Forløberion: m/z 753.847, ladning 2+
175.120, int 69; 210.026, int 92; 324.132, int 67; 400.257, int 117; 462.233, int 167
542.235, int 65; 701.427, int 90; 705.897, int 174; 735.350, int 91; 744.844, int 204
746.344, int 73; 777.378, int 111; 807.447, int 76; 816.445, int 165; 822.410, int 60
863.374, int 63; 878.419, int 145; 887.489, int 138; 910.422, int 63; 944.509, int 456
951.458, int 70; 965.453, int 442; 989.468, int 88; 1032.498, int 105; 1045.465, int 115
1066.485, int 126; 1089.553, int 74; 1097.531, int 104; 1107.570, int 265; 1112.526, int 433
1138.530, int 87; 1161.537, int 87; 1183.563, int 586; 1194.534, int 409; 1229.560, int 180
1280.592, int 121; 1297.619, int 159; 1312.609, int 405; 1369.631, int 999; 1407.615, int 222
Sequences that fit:
1. HGEAFSTSLDATDR, 99%
Calculated monoisotopic mass: 1505.6746 Da | Cleavages seen: 9 of 13 | Precursor neutral mass: 1505.679 Da
Explained peaks:
- y1, 175.120
- b3, 324.132
- y4, 462.233
- b5, 542.235
- prec-H2O++, 744.844
- y7, 777.378
- y8, 878.419
- y9, 965.453
- b10, 1045.465
- y10, 1112.526
- y11, 1183.563
- y12, 1312.609
- y13, 1369.631

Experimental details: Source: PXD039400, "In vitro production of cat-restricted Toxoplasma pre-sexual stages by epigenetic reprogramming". Organisms in this study: Homo sapiens and Toxoplasma gondii RH. Sample conditions: strain: RH AP2XII-1 mAID / AP2XI-2 mAID; material: infected human foreskin fibroblast cells; genotype: AP2XII-1 and AP2XI-2 conditional double knockdown (auxin-inducible degron); treatment: indole-3-acetic acid (AP2 depletion); time: 48 h; medium: DMEM with 10% fetal bovine serum. Proteins were digested with trypsin. MS/MS acquired on Q Exactive HF.